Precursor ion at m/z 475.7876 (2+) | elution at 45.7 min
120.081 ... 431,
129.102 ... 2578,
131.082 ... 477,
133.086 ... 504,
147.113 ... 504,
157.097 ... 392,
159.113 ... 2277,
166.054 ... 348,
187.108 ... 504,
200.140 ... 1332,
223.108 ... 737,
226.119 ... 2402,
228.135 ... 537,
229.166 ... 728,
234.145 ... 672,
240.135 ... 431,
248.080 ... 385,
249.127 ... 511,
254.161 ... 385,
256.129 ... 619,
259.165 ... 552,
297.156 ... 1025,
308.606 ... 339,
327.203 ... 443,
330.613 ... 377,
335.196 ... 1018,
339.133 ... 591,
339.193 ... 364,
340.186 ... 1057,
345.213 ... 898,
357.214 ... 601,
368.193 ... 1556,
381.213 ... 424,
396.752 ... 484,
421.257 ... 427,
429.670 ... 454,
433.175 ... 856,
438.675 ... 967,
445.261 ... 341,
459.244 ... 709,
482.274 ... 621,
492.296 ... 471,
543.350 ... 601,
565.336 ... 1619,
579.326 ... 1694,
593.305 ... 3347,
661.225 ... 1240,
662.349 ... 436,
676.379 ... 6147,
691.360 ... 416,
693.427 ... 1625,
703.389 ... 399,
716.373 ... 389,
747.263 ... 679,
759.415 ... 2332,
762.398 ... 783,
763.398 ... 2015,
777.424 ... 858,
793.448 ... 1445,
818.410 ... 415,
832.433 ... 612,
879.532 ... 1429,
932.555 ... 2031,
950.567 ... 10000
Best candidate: ASVKAIFSK
Estimated confidence: very likely
Other contenders: none in contention
Chemical formula: C44H75N11O12
Calculated monoisotopic mass: 949.5597 Da
Intensity explained: 29%
Taxon: Homo sapiens
Precursor neutral mass: 949.561 Da
Marked peaks: 147.113 y1, 234.145 y2, 381.213 y3, 565.336 y5, 693.427 y6, 396.752 y7^2, 879.532 y8, 129.102 y1-18, 240.135 b3-18, 131.082 a2, 950.567 precursor, 120.081 immonium F

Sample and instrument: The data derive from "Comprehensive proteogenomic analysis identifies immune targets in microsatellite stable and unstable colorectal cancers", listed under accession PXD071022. Material from Homo sapiens was analysed. The sample: material: primary tumor tissue (colon); clinical group: gastrointestinal stromal tumor; extract: HLA class I peptides (W6/32 immunoprecipitation). No protease digestion was performed before the peptides were measured. Recorded on Orbitrap Ascend.